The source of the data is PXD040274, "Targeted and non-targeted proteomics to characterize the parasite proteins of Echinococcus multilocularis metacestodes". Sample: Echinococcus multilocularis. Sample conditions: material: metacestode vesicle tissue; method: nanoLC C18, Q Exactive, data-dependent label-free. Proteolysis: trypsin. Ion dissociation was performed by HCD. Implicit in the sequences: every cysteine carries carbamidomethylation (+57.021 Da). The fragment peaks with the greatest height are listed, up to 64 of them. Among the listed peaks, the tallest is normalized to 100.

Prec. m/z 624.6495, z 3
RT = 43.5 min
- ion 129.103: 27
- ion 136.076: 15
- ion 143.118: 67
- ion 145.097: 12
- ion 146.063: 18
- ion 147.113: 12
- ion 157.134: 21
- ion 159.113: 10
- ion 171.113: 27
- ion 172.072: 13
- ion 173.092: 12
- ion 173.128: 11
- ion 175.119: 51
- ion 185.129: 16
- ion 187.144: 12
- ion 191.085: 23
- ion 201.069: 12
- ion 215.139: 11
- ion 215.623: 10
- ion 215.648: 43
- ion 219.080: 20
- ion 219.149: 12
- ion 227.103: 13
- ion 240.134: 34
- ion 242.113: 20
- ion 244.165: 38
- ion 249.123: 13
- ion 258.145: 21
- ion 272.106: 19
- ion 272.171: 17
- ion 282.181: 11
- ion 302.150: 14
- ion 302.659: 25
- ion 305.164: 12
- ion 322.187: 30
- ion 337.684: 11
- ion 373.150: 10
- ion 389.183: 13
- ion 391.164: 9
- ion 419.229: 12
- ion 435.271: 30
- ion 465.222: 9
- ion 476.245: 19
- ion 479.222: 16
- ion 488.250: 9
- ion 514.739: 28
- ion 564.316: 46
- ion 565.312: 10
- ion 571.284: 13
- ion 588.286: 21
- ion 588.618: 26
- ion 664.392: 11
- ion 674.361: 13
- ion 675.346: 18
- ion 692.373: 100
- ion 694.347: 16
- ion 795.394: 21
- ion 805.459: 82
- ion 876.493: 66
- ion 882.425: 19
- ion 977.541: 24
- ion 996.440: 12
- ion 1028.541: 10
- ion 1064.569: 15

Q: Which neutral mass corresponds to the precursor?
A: That works out to 1870.927 Da: (m/z − 1.00728) × 3.

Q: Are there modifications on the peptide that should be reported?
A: Modifications to report: none.

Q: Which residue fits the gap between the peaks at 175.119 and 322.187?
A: Measured gap 147.068 versus residue mass 147.068: a match to phenylalanine (F).

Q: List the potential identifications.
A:
1. MSATFVGNSTAIQELFR (confident)

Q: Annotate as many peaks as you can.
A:
145.097,internal AT-28
157.134,internal AI-28
172.072,internal GN
173.092,internal AT
175.119,y1
185.129,internal AI
191.085,a2
201.069,b2-18
219.080,b2
249.123,internal TF
272.106,b3-18
305.164,y2-17
322.187,y2
337.684,y5-18^2+
373.150,b4-18
391.164,b4
419.229,internal ATFV
435.271,y3
564.316,y4
674.361,y5-18
675.346,y5-17
692.373,y5
805.459,y6
876.493,y7
977.541,y8
996.440,b10
1064.569,y9

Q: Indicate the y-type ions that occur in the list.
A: y1, y2, y3, y4, y5, y6, y7, y8 and y9.

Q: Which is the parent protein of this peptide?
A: Tubulin beta-2 chain (TUB-2, Q9NFZ6), residues 363 to 379.

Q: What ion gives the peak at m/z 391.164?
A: The peak at m/z 391.164 comes from b4, that is, the first 4 residues (MSAT), charge 1+.

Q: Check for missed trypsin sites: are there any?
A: Missed sites: 0.